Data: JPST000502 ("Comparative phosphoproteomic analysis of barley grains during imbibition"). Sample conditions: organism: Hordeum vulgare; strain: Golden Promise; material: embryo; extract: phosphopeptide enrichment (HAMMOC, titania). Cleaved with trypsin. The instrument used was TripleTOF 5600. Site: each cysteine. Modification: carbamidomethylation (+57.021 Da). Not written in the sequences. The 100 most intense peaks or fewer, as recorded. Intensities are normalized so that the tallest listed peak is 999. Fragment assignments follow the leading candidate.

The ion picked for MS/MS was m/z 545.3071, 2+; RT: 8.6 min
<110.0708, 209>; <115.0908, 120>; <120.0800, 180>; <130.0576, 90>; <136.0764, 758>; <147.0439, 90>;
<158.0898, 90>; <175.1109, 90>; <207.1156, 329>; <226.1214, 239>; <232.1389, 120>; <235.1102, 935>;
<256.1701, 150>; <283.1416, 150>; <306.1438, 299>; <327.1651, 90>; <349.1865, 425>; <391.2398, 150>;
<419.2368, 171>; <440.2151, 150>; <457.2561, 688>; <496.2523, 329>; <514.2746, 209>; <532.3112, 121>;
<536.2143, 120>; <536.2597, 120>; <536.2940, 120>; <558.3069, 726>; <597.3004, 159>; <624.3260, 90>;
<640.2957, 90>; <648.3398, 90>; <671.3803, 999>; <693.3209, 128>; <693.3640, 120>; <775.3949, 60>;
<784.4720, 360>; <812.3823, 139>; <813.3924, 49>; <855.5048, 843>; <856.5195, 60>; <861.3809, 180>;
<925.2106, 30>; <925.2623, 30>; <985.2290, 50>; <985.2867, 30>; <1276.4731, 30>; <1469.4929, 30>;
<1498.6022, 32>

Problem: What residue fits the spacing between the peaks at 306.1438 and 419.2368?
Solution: The gap equals 113.0930 and corresponds to leucine or isoleucine (L/I), which has a residue mass of 113.0841.

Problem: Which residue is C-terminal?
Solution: Residue: arginine (R).

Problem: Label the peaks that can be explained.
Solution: Imm-Y at 136.0764 | y(1)-NH3 at 158.0898 | a(2) at 207.1156 | internal PQ at 226.1214 | y(2) at 232.1389 | b(2) at 235.1102 | internal PQG at 283.1416 | b(3) at 306.1438 | internal TPQ at 327.1651 | b(4) at 419.2368 | y(4) at 457.2561 | b(5) at 532.3112 | parent-H2O++ at 536.2940 | y(5) at 558.3069 | y(6) at 671.3803 | y(7) at 784.4720 | y(8) at 855.5048

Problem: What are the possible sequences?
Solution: YAALLTPQGR
Assignment confidence: 99%

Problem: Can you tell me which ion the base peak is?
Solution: mz=671.3803; ion=y(6); description=the last 6 residues (LTPQGR), charge 1+